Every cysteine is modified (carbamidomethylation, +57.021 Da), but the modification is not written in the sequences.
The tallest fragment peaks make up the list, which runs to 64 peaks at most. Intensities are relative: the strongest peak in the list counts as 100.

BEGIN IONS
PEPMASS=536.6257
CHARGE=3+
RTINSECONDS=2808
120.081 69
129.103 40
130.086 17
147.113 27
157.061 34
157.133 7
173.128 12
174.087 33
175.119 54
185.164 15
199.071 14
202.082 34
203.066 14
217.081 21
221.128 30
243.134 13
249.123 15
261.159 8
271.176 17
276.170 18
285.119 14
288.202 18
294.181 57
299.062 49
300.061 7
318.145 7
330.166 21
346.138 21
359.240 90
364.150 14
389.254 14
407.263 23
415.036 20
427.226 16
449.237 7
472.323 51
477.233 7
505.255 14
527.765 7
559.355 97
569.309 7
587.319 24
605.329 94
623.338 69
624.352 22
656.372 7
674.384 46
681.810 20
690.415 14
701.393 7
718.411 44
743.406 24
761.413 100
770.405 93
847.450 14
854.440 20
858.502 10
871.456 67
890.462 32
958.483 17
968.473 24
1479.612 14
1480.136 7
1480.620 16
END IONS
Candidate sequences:
#1 KFLSEIESDSLALR	secure, 99%
Modifications: none | Intensity explained: 51% | Protein's organism: Homo sapiens
Annotated peaks:
ion	m/z
y7	761.413
y5	559.355
b5	605.329
y3	359.240
immonium F	120.081
y1	175.119
y4	472.323
y6	674.384
b6	718.411
y8	890.462
b5-H2O	587.319
y7-H2O	743.406
internal SE	217.081
internal LSE	330.166
y2	288.202
b2	276.170
y2-NH3	271.176
a6	690.415
b7	847.450
internal SE-H2O	199.071
b3	389.254
internal SD	203.066
internal EI	243.134
internal FL	261.159
internal FLSE	477.233
y6-H2O	656.372
b6-NH3	701.393

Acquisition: Organism(s): Homo sapiens. Method used for fragmentation: HCD.